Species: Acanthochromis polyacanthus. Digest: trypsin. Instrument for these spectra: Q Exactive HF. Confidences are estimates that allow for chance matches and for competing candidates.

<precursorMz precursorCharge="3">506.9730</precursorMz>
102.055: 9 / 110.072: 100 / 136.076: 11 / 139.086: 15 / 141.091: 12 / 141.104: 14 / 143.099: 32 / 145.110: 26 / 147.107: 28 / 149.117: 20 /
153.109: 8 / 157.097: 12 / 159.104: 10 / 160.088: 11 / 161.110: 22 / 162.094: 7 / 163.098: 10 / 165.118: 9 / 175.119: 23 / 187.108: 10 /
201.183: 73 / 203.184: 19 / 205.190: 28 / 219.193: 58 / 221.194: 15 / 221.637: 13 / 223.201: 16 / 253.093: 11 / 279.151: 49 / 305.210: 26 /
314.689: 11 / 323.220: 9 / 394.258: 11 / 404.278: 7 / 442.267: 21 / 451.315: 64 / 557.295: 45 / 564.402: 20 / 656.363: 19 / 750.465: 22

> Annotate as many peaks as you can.
y1 +K[iTRAQ8plex] (451.315), y2 +I (564.402), y4 +GE (750.465), b1 +[iTRAQ8plex]-H (442.267), b1^2+ (221.637), b2 +D (557.295), b2^2+ (279.151), b3 +V (656.363), immonium E (102.055), immonium H (110.072), whole tag (305.210)

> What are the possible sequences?
#1 [iTRAQ8plex]-HDVIGEIK[iTRAQ8plex]	very high